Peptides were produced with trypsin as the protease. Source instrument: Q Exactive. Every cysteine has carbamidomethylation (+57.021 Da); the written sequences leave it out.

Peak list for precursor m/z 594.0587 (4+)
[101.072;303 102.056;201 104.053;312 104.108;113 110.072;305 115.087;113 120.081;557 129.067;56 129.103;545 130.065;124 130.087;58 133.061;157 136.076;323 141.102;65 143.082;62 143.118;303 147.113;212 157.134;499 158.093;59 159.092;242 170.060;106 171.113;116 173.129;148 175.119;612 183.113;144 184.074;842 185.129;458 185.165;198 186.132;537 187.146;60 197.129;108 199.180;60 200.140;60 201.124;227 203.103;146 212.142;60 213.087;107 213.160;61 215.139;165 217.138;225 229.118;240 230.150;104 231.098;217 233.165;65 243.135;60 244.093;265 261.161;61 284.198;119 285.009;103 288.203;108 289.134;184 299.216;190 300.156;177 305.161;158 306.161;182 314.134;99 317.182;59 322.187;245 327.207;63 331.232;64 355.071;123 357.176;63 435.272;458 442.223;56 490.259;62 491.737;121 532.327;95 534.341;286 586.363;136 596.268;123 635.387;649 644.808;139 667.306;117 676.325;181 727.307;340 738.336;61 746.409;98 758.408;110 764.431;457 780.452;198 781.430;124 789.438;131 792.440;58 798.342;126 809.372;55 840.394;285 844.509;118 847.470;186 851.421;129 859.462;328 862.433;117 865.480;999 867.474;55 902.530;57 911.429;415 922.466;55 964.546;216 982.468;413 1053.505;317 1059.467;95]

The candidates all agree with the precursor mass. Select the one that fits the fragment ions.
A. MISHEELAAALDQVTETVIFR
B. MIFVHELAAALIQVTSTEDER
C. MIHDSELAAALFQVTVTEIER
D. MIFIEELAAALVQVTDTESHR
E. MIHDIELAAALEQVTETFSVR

It is A, MISHEELAAALDQVTETVIFR.

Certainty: 99%
Interpreted peaks: 101.072: imm. Q; 102.056: imm. E; 104.053: imm. M; 110.072: imm. H; 120.081: imm. F; 158.093: y1-NH3; 175.119: y1; 217.138: a2; 300.156: internal ALD; 305.161: y2-NH3; 322.187: y2; 357.176: internal LDQ; 435.272: y3; 491.737: b9 2+; 534.341: y4; 635.387: y5; 727.307: b6; 758.408: y14-H2O 2+; 764.431: y6; 840.394: b7; 847.470: y7-H2O; 865.480: y7; 911.429: b8; 964.546: y8; 982.468: b9; 1053.505: b10